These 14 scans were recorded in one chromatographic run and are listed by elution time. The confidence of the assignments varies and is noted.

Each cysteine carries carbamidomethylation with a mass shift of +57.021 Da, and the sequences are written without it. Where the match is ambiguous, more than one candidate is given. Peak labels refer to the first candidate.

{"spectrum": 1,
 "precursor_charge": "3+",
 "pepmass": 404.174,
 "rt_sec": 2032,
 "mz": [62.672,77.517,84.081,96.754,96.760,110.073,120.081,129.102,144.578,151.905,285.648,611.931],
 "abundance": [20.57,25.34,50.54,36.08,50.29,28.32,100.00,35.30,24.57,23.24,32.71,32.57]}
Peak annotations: 84.081 -> immonium K-NH3 | 110.073 -> immonium H
Possible peptides:
1. KMNYDHSCR 0.55
2. another sequence or form 0.45

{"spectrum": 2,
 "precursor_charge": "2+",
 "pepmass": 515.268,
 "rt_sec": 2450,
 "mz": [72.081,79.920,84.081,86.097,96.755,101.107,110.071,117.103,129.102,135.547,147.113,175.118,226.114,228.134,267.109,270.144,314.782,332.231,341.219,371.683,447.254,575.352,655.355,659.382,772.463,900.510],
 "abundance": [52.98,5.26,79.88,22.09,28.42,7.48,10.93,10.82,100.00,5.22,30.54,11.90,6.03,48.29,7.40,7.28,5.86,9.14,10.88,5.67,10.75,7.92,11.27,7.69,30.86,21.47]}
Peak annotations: none made
Possible peptides: unknown

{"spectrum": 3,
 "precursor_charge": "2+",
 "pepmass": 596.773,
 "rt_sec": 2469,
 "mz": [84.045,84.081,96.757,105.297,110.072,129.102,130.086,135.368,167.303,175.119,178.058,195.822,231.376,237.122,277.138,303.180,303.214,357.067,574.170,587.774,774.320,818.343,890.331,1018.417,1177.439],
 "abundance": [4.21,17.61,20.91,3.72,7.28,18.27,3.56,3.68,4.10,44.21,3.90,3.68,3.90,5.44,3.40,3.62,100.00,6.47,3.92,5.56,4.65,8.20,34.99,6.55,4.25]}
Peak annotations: none made
Possible peptides: no reliable match

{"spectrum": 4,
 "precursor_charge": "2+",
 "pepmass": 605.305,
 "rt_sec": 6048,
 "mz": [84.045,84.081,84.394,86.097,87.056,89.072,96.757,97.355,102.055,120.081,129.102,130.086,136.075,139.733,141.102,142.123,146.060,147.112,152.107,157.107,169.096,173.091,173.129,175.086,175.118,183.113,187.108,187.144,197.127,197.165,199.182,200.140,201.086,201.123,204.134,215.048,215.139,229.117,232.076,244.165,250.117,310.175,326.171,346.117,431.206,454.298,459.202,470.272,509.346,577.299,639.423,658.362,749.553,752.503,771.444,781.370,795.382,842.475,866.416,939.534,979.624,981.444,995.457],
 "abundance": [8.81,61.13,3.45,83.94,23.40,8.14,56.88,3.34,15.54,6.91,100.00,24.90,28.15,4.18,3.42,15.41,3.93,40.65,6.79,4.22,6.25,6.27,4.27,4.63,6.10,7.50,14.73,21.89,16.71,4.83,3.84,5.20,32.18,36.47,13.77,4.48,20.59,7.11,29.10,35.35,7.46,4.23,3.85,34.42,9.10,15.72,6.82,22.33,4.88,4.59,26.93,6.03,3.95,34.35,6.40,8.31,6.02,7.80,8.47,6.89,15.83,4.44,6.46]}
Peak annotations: 84.045 -> immonium E-H2O | 84.081 -> immonium K-NH3 | 86.097 -> immonium L/I | 102.055 -> immonium E | 129.102 -> y1-H2O | 130.086 -> y1-NH3 | 136.075 -> immonium Y | 147.112 -> y1 | 187.144 -> a2 | 197.127 -> b2-H2O | 215.139 -> b2 | 310.175 -> y2 | 326.171 -> b3-H2O | 795.382 -> y6 | 866.416 -> y7 | 995.457 -> y8
Possible peptides:
1. LTEADQELYK 0.80
2. another sequence or form 0.20
Looks chimeric with: ACNILGKPLPK [z=2] - 232.076 -> b2 | 244.165 -> y2 | 346.117 -> b3 | 454.298 -> y4 | 459.202 -> b4 | 752.503 -> y7 | 979.624 -> y9

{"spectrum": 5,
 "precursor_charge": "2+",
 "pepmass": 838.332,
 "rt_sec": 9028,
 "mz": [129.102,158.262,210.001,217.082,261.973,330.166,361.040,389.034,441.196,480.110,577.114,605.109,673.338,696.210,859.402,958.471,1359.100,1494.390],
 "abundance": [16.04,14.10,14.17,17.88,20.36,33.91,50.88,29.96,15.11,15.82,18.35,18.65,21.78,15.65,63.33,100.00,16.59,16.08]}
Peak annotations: none made
Possible peptides: no peptide assigned

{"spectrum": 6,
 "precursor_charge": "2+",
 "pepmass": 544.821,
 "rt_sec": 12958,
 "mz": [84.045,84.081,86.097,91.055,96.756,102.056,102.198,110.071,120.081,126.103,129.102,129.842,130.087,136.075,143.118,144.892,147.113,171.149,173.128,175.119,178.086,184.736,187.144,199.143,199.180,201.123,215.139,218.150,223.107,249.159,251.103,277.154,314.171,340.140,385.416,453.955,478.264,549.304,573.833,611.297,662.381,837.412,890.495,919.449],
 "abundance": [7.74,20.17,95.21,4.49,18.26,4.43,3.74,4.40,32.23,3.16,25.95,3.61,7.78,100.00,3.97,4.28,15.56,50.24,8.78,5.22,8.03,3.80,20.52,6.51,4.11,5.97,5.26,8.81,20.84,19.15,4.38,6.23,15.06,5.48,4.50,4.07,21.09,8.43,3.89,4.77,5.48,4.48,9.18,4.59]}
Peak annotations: none made
Possible peptides: none found

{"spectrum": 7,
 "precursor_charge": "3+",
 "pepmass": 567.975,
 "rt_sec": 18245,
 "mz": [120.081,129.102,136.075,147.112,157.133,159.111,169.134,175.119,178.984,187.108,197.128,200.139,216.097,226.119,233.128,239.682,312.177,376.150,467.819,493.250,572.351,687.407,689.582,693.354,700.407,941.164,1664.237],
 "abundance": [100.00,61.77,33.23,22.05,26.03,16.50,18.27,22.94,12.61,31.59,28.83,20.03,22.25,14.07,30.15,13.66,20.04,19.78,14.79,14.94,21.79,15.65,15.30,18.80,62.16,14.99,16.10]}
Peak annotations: none made
Possible peptides: unidentified

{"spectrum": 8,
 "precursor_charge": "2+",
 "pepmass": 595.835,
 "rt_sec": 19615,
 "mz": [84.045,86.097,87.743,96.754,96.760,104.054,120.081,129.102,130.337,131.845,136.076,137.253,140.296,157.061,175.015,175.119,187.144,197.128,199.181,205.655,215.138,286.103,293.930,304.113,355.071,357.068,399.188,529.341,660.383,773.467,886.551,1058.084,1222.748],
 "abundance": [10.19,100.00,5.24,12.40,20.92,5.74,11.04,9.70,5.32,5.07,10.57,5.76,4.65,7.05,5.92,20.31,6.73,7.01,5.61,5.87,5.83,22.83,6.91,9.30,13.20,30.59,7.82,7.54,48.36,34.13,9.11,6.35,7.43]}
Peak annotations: none made
Possible peptides: no reliable match

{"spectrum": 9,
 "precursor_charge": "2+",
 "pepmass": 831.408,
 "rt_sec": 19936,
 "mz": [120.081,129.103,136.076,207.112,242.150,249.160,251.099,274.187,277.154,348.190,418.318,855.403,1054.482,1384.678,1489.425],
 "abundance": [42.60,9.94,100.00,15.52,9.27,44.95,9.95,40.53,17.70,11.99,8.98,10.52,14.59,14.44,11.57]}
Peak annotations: none made
Possible peptides: no confident match

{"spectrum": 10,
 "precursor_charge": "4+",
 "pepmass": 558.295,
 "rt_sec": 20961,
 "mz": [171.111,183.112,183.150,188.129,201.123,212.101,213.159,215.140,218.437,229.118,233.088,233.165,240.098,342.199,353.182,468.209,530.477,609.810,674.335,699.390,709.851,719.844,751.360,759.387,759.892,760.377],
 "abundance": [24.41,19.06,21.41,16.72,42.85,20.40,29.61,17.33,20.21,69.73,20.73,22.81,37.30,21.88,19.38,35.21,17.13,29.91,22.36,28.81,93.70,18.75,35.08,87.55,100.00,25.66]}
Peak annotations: none made
Possible peptides: unknown

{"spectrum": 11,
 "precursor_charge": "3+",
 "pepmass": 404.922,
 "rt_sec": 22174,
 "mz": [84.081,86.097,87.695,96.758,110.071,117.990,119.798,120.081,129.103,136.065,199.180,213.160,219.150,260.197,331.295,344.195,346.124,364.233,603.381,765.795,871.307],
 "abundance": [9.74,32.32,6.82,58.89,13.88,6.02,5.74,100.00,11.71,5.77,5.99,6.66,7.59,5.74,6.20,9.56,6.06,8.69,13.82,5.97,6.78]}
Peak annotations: 84.081 -> immonium K-NH3 | 86.097 -> immonium L/I | 364.233 -> b6++
Possible peptides:
1. KLMIQIPLTR 0.25
2. another sequence or form 0.75

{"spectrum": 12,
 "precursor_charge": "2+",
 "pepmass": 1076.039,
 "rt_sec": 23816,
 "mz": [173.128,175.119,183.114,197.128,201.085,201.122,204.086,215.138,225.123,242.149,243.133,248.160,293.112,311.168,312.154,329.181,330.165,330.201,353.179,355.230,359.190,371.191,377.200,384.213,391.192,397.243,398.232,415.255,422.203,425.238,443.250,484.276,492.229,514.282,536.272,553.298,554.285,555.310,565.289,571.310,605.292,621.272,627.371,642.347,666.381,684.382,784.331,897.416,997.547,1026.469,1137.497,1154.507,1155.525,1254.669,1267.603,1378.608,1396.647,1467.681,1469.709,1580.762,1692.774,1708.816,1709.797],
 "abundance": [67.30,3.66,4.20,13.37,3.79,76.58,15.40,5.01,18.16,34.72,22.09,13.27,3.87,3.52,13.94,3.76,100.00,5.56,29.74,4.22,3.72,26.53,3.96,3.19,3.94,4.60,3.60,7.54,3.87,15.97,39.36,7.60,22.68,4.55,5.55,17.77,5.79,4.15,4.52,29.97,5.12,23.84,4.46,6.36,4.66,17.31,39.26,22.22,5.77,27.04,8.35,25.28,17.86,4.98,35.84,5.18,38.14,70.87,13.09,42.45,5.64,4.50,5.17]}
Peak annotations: 173.128 -> a2 | 183.114 -> b2-H2O | 201.122 -> b2 | 215.138 -> internal EL-CO | 225.123 -> internal EL-H2O | 242.149 -> internal LQ | 243.133 -> internal EL | 312.154 -> b3-H2O | 330.165 -> b3 | 353.179 -> internal ELQ-H2O | 355.230 -> internal LQL | 371.191 -> internal ELQ | 415.255 -> a4 | 425.238 -> b4-H2O | 443.250 -> b4 | 484.276 -> internal ELQL | 553.298 -> b5-H2O | 554.285 -> b5-NH3 | 571.310 -> b5 | 666.381 -> b6-H2O | 684.382 -> b6 | 1467.681 -> y13 | 1580.762 -> y14 | 1708.816 -> y15
Possible peptides:
1. LSELQLHFSHEQSQGALNL 0.30
2. another sequence or form 0.70

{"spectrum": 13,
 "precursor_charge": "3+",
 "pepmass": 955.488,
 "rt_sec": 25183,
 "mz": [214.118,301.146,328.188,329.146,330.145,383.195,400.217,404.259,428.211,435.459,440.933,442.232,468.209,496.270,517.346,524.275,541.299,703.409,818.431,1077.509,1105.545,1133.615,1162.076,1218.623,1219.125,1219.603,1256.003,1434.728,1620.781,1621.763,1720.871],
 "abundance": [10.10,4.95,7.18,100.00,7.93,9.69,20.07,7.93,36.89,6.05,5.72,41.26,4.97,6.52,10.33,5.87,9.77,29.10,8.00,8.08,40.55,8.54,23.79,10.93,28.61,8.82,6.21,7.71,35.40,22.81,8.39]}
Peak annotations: none made
Possible peptides: unidentified

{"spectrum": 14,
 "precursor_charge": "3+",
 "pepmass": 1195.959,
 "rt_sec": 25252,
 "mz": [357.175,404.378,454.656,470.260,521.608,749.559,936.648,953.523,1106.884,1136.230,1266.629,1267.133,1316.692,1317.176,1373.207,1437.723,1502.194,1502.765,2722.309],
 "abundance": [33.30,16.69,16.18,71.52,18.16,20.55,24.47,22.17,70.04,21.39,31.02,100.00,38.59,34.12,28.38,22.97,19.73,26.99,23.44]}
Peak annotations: none made
Possible peptides: unidentified

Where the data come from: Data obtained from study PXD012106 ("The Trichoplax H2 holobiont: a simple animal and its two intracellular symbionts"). Species: Trichoplax sp. H2. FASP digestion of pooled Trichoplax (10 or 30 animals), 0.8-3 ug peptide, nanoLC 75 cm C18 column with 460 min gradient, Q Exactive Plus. The sample: material: whole animals. Protease used: trypsin. Peptides were fragmented with HCD.